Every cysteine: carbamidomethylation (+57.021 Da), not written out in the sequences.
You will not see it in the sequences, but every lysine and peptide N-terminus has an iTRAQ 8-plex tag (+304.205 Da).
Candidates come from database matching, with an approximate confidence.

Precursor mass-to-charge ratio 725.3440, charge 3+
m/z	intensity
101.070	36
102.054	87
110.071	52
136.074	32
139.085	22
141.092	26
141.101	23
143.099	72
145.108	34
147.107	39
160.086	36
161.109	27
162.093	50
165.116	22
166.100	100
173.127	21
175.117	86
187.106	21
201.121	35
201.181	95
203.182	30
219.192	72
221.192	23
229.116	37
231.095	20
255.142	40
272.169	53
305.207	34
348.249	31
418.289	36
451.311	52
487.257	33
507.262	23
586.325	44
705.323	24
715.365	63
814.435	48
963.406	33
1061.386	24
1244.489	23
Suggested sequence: SDS(+79.97)EEELSVVEVSQPR
ID confidence: very likely, 95%
Elemental formula: C80[13C]7H145N23[15N]O38P | Theoretical neutral mass: 2173.0094 Da | Explained intensity: 38% | Cleavages seen: 8 of 15 | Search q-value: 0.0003 | Order taken from the database: S1-D2, S3-E6, L7-V9, S13-Q14
Fragment assignments: 175.117 y1; 272.169 y2; 487.257 y4; 586.325 y5; 715.365 y6; 814.435 y7; 507.262 b2; 1061.386 b6; 255.142 y2-NH3; 705.323 b4-H3PO4; 963.406 b6-H3PO4; 101.070 Q immonium; 102.054 E immonium; 305.207 cleaved tag

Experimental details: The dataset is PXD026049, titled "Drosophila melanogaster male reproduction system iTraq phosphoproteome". The sample derives from Drosophila melanogaster. Male reproductive systems (testis, accessory gland, ejaculatory duct and bulb) dissected; proteins extracted, digested, iTRAQ-labelled, phosphopeptides enriched with TiO2; LC-MS/MS on Q Exactive HF. The sample: material: male reproductive system (testis, accessory gland, ejaculatory duct, ejaculatory bulb); extract: TiO2 phosphopeptide enrichment; mixed conditions: Wolbachia wMel-infected and uninfected males, 3 replicates each. Proteins were cut into peptides with trypsin. Acquisition details: instrument Q Exactive HF, fragmentation HCD.